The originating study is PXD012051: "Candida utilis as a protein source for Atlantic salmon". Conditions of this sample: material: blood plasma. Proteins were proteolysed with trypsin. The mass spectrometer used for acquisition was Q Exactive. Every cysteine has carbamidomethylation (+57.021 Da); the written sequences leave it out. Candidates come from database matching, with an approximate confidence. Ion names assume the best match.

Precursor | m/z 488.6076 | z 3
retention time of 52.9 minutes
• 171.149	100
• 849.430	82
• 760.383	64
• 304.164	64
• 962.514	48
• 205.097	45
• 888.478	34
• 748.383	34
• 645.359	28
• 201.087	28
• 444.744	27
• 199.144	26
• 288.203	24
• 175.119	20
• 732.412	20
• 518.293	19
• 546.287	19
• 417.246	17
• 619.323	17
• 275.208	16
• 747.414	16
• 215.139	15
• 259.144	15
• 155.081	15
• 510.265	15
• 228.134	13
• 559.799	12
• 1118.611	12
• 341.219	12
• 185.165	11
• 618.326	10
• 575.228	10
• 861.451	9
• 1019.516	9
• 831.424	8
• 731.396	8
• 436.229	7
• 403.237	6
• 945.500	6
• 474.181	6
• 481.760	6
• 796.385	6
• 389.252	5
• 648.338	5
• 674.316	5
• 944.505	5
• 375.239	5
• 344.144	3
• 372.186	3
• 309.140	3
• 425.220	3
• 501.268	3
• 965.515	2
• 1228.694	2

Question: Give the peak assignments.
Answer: [(275.208, "y2 +KK"), (518.293, "y4 +NE"), (748.383, "y6 +TE"), (849.430, "y7 +T"), (425.220, "y7(2+)"), (962.514, "y8 +I"), (481.760, "y8(2+)"), (1118.611, "y10 +GV"), (199.144, "b2 +VV"), (403.237, "b4 +FG"), (501.268, "y4-17"), (831.424, "y7-18"), (944.505, "y8-18"), (171.149, "a2"), (375.239, "a4"), (732.412, "p(2+)"), (304.164, "int. VFG"), (372.186, "int. NEK"), (474.181, "int. TENE"), (945.500, "y8-18 13C")]

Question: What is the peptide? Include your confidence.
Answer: VVFGVITTENEKK
Confidence in the match: near certain

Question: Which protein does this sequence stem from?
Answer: Complement C3 (LOC106595495, A0A1S3QRL5), residues 285 to 297; it is shared, with other genes numbering 2.

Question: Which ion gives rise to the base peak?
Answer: The peak at m/z 171.149 is a2: the first 2 residues (VV), charge 1+, minus CO.

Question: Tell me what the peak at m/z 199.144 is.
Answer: m/z 199.144 is b2: the first 2 residues (VV), charge 1+.